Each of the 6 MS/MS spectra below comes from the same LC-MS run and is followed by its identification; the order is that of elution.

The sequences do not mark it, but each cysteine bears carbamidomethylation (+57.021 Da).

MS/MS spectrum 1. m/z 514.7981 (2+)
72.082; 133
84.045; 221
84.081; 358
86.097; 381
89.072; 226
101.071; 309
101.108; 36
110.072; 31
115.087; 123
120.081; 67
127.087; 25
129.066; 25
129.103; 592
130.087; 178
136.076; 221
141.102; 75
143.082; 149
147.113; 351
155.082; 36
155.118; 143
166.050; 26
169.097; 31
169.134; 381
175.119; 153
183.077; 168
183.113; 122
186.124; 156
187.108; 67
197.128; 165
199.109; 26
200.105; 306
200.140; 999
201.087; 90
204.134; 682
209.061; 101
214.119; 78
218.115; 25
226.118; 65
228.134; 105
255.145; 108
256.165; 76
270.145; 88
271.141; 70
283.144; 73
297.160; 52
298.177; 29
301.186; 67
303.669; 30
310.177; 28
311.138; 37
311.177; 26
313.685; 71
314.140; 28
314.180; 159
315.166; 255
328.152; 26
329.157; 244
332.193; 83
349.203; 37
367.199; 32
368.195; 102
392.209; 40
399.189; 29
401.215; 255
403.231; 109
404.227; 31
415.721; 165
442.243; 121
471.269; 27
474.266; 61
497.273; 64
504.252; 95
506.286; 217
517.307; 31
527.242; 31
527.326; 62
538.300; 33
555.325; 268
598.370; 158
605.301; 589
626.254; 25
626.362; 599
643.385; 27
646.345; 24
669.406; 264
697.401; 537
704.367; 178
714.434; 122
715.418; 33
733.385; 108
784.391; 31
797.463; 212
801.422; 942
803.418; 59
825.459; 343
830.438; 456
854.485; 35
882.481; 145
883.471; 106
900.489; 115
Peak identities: {"immonium Q-NH3": 84.045, "immonium K-NH3": 84.081, "immonium L/I": 86.097, "immonium Q": 101.071, "immonium K": 101.108, "y_1-H2O": 129.103, "y_1-NH3": 130.087, "y_1": 147.113, "y_2-H2O": 186.124, "y_2-NH3": 187.108, "y_2": 204.134, "internal LAA": 256.165, "internal AAQ": 271.141, "b_6++": 313.685, "y_3-H2O": 314.180, "y_3-NH3": 315.166, "b_3": 329.157, "y_3": 332.193, "b_7++": 349.203, "y_4": 403.231, "b_8-H2O++": 404.227, "b_4": 442.243, "y_5": 474.266, "precursor-NH3++": 506.286, "b_5-NH3": 538.300, "b_5": 555.325, "a_6": 598.370, "b_6": 626.362, "a_7": 669.406, "b_7": 697.401, "a_8": 797.463, "b_8": 825.459, "a_9": 854.485, "b_9": 882.481}
Sequences that fit:
1. RGDLLAAQGK | very strong, 99%

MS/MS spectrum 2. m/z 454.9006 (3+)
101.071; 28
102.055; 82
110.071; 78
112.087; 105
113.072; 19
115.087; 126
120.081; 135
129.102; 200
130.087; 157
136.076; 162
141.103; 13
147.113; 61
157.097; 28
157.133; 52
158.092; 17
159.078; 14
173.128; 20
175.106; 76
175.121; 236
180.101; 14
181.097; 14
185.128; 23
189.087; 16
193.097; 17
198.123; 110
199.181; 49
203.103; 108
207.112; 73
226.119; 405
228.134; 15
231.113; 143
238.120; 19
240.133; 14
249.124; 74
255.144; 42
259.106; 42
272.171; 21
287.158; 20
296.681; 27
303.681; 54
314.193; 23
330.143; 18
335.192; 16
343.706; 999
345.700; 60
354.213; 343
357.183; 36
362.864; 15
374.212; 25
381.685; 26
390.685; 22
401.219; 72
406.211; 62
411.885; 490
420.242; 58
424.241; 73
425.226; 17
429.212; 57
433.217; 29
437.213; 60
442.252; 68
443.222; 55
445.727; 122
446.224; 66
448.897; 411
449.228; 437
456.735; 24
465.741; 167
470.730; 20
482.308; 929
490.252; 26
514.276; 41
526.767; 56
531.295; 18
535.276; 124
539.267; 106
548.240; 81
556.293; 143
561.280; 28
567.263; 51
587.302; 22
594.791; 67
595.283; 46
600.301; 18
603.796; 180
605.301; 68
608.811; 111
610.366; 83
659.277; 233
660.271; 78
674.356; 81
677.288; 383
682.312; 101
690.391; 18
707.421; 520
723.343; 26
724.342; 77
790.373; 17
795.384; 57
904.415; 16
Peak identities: {"immonium Q": 101.071, "a_1": 102.055, "immonium R-NH3": 112.087, "immonium F": 120.081, "y_1-NH3": 158.092, "y_1": 175.121, "a_2": 249.124, "b_2-H2O": 259.106, "y_2-NH3": 314.193, "b_5-H2O++": 330.143, "y_5-NH3++": 335.192, "y_5++": 343.706, "y_8+++": 362.864, "y_6++": 401.219, "y_9+++": 411.885, "b_3": 433.217, "y_3-NH3": 442.252, "precursor-H2O+++": 448.897, "precursor-NH3+++": 449.228, "y_7-H2O++": 456.735, "y_7++": 465.741, "y_8-NH3++": 535.276, "y_4-NH3": 556.293, "b_9++": 594.791, "y_9-NH3++": 608.811, "b_5-H2O": 659.277, "b_5": 677.288, "b_6": 790.373, "b_7": 904.415}
Sequences that fit:
1. EFREDLNQRR | very strong, 99%

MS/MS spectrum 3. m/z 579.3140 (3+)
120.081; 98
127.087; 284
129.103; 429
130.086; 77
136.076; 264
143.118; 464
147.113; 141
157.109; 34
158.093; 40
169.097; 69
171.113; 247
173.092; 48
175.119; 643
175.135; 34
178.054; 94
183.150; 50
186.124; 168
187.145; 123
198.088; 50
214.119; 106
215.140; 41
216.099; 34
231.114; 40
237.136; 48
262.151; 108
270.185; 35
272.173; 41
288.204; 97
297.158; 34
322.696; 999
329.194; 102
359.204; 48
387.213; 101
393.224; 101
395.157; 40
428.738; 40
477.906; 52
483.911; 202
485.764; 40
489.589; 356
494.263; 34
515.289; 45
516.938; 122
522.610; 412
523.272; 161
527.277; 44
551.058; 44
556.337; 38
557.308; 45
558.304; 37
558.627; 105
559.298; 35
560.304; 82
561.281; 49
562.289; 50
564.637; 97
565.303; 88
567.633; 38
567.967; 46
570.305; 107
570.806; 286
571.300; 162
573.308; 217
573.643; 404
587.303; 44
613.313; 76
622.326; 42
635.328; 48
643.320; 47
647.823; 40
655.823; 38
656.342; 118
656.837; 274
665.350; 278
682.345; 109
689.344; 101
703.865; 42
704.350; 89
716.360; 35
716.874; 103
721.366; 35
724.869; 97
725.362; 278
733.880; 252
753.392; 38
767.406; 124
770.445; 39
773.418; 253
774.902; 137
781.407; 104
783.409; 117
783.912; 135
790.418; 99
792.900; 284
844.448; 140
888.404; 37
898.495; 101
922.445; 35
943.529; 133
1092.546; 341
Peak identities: {"a_2": 143.118, "y_1-H2O": 157.109, "y_1-NH3": 158.093, "b_2": 171.113, "y_1": 175.119, "internal VH": 237.136, "b_3": 270.185, "y_5++": 322.696, "y_7++": 428.738, "y_12+++": 489.589, "b_5": 494.263, "y_13+++": 522.610, "y_9++": 557.308, "y_14+++": 560.304, "precursor-H2O+++": 573.308, "precursor-NH3+++": 573.643, "y_10-NH3++": 613.313, "y_11-H2O++": 656.342, "y_11-NH3++": 656.837, "y_11++": 665.350, "b_13++": 716.874, "y_12-H2O++": 724.869, "y_12-NH3++": 725.362, "y_12++": 733.880, "y_13-NH3++": 774.902, "b_14++": 781.407, "y_13++": 783.409, "y_13++ iso1": 783.912, "b_10": 1092.546}
Sequences that fit:
1. GIVHSERTPDALRER | very strong, 99%

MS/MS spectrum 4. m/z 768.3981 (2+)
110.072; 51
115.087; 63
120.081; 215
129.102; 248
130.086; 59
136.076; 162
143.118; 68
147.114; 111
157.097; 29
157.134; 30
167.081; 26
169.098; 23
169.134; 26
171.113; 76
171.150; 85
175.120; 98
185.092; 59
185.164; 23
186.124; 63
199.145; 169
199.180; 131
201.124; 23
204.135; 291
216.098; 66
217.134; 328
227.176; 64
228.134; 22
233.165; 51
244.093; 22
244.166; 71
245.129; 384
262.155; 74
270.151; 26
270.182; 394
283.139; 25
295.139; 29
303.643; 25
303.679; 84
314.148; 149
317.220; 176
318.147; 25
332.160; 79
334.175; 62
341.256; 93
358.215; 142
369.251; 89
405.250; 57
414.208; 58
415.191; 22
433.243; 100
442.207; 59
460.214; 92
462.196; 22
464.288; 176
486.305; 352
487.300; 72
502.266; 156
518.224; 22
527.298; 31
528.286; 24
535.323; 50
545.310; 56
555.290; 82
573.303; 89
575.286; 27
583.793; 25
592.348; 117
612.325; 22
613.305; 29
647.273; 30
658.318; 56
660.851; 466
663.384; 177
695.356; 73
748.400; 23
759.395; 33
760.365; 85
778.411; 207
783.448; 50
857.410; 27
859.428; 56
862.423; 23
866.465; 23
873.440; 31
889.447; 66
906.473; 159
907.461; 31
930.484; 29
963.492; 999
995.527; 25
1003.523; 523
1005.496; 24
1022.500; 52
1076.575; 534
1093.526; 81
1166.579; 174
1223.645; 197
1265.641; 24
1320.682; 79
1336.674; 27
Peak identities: {"immonium F": 120.081, "y_1-H2O": 129.102, "y_1-NH3": 130.086, "internal LG-CO": 143.118, "y_1": 147.114, "internal SP-CO": 157.097, "internal SP-H2O": 167.081, "internal LG": 171.113, "internal SP": 185.092, "y_2-H2O": 186.124, "y_2": 204.135, "b_3": 216.098, "internal PF-CO": 217.134, "internal QD": 244.093, "internal PF": 245.129, "b_4-H2O": 295.139, "internal SPF-H2O": 314.148, "y_3": 317.220, "internal SPF": 332.160, "internal PFL": 358.215, "b_5-H2O": 442.207, "b_5": 460.214, "y_4": 464.288, "y_5": 535.323, "a_6": 545.310, "b_6-H2O": 555.290, "b_6": 573.303, "y_6": 592.348, "y_12++": 612.325, "internal PFLGQD": 658.318, "y_13++": 660.851, "y_7": 663.384, "y_14-H2O++": 695.356, "precursor-H2O++": 759.395, "y_8": 778.411, "y_9-NH3": 889.447, "y_9": 906.473, "y_10": 963.492, "y_11": 1076.575, "y_12": 1223.645, "y_13": 1320.682}
Sequences that fit:
1. AGSPFLGQDAGAFLGK | very strong, 99%
Protein: 4-hydroxy-tetrahydrodipicolinate reductase (dapB, A0AA89CCN7)

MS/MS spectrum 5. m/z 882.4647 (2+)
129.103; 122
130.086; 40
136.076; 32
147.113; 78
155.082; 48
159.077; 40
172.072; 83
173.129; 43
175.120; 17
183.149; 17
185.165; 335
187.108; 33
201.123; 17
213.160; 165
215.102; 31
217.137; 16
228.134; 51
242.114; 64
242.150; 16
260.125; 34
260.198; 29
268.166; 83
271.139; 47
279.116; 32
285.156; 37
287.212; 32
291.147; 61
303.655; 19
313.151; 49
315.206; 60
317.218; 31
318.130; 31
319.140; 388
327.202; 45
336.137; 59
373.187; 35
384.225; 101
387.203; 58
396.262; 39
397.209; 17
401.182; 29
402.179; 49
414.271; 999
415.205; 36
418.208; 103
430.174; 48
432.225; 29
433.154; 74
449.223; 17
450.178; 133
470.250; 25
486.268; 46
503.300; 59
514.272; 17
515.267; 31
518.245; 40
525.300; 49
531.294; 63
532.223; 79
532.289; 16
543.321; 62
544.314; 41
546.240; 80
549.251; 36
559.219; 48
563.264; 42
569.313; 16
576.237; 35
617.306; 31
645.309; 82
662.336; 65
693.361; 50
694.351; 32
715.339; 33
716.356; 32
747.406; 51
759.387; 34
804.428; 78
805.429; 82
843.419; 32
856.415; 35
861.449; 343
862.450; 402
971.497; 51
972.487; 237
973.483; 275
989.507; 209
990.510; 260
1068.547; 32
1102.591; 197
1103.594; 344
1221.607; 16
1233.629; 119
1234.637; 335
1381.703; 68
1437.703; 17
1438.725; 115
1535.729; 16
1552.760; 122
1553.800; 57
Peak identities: {"y_1-H2O": 129.103, "y_1-NH3": 130.086, "y_1": 147.113, "internal PG": 155.082, "internal NG": 172.072, "a_2": 185.165, "b_2": 213.160, "internal IN": 228.134, "internal IQ": 242.150, "y_2": 260.198, "internal PGL": 268.166, "internal FM": 279.116, "internal ING": 285.156, "y_3": 317.218, "internal NGF": 319.140, "b_3": 327.202, "internal GFM": 336.137, "b_4": 384.225, "y_4-H2O": 396.262, "internal EPGL": 397.209, "y_4": 414.271, "internal INGF": 432.225, "internal GFMI": 449.223, "internal NGFM": 450.178, "a_5": 503.300, "b_5-NH3": 514.272, "y_5-H2O": 525.300, "b_5": 531.294, "y_5": 543.321, "b_6-NH3": 645.309, "b_6": 662.336, "y_7": 747.406, "y_8": 804.428, "y_9": 861.449, "y_10-H2O": 971.497, "y_10-NH3": 972.487, "y_10-NH3 iso1": 973.483, "y_10": 989.507, "y_10 iso1": 990.510, "y_11": 1102.591, "b_12": 1221.607, "y_12": 1233.629}
Sequences that fit:
1. VINGFMIQGGGFEPGLK | very strong, 99%

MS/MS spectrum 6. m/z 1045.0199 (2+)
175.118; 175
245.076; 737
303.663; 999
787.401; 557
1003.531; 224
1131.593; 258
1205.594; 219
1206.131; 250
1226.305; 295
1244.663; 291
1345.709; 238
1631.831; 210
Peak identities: {"b_2": 245.076, "y_14++": 787.401, "y_9": 1003.531, "y_10": 1131.593, "y_11": 1244.663, "y_12": 1345.709}
Sequences that fit:
1. DEITGPMTLQDDDILATIK | strong, 90%

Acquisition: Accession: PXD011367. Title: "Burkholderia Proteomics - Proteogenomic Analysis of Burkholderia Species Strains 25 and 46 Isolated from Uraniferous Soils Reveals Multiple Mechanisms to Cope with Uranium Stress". Organism(s): Burkholderia sp. H5.7(2011). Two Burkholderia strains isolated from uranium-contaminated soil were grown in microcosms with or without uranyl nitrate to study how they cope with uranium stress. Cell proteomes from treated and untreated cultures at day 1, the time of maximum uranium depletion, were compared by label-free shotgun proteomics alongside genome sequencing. Experimental condition: strain: SRS-46; genome: SAMN08567954; material: cells; treatment: uranyl nitrate; dose: 1000 µM uranium; time: 1 day; medium: 4 M medium with 0.04% yeast extract. The digestion used trypsin. Instrument used: Q Exactive.